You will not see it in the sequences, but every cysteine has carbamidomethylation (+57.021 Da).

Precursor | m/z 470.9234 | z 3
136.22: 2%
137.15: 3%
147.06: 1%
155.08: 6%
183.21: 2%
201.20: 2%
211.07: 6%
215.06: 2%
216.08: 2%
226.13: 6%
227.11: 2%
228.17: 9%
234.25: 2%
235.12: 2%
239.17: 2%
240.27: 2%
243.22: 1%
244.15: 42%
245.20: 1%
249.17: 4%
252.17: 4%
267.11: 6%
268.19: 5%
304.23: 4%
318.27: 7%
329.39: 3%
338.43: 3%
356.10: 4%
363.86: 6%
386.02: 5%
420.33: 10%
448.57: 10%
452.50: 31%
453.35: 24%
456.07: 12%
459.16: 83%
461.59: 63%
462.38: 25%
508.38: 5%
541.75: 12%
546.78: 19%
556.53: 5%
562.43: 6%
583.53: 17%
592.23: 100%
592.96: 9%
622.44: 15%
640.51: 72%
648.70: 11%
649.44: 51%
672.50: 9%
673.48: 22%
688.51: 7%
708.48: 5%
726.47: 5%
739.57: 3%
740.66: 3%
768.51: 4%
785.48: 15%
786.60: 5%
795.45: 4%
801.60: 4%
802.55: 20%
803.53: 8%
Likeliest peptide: LNTNENYTGLK(+8)K(+8)
ID confidence: confident
Calculated mass: 1409.7485 Da
Matched intensity: 42%
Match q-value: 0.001
Stretches of unproven order: N4-E5, N6-Y7, G9-K11
What each peak is: 592.23 y10²⁺, 640.51 y11-H2O²⁺, 461.59 y4, 649.44 y11²⁺, 583.53 y10-H2O²⁺, 541.75 y9²⁺, 420.33 y7²⁺, 228.17 b2, 211.07 b2-NH3, 562.43 y5, 155.08 y1, 136.22 immonium Y

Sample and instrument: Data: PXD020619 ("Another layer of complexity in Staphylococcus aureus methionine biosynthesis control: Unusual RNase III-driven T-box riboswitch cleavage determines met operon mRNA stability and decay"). The sample under study is from Staphylococcus aureus subsp. aureus str. Newman. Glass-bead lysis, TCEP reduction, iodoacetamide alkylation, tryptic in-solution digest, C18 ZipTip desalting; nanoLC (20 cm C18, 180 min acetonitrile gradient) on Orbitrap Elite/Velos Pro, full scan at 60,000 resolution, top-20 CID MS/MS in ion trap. Protease: trypsin. MS2 resolution: low (0.5 m/z tolerance).